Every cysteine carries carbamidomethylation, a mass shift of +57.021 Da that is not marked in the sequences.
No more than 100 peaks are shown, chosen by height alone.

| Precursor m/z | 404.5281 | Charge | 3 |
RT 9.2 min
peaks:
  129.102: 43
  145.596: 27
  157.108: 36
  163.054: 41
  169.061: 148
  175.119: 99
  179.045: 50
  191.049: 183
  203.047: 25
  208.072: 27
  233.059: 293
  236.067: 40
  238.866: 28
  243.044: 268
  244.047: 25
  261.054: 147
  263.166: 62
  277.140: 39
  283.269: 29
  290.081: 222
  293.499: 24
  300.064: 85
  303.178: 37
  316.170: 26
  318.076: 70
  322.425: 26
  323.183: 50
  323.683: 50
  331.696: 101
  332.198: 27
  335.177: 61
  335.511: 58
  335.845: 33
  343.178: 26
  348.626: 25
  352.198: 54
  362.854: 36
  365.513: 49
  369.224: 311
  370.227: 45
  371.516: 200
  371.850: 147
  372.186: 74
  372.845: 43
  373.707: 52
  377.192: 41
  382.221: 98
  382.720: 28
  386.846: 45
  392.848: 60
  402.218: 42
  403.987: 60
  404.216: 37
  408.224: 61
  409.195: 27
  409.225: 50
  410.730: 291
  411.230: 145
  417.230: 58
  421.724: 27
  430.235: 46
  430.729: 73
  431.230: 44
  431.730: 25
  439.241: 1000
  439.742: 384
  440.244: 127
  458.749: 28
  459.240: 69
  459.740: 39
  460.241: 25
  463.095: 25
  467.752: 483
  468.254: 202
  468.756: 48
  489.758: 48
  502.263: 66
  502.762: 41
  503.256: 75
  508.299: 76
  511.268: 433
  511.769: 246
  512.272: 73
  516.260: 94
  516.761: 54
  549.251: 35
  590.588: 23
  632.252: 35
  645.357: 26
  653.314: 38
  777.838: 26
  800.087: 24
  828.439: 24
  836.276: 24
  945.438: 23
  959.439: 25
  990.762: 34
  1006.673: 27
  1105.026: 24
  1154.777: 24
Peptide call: (+43.01)-M(+15.99)SGGGTHRPPR
Assignment confidence: high
Calculated mass: 1210.5625 Da
Explained intensity: 59%
Bond coverage: 9 of 10
Protein match: Unconventional myosin-If (MYO1F, O00160)
Taxon: Homo sapiens
Neutral mass: 1210.562 Da
Peak labels: 157.11 [y1-18], 163.05 [a1], 175.12 [y1], 191.05 [b1], 263.17 [y4^2+], 323.18 [y5-17^2+], 331.70 [y5^2+], 332.20 [y5^2+ iso1], 352.20 [y3-17], 369.22 [y3], 370.23 [y3 iso1], 373.71 [y6-17^2+], 382.22 [y6^2+], 382.72 [y6^2+ iso1], 402.22 [y7-17^2+], 410.73 [y7^2+], 411.23 [y7^2+ iso1], 430.24 [y8-18^2+], 430.73 [y8-17^2+], 431.23 [y8-17^2+ iso1], 431.73 [y8-17^2+ iso2], 439.24 [y8^2+], 439.74 [y8^2+ iso1], 440.24 [y8^2+ iso2], 458.75 [y9-18^2+], 459.24 [y9-17^2+], 459.74 [y9-17^2+ iso1], 460.24 [y9-17^2+ iso2], 467.75 [y9^2+], 468.25 [y9^2+ iso1], 468.76 [y9^2+ iso2], 502.26 [y10-18^2+], 502.76 [y10-18^2+ iso1], 508.30 [y4-17], 511.27 [y10^2+], 511.77 [y10^2+ iso1], 512.27 [y10^2+ iso2], 645.36 [y5-17]

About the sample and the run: The sample material stems from Homo sapiens. The sample: clinical group: histologically normal; time: adult; material: monocytes; extract: basic reversed-phase peptide fractionation; method: basic reversed-phase fractionation, LTQ Orbitrap Elite; fraction: 10. Fragmentation by HCD.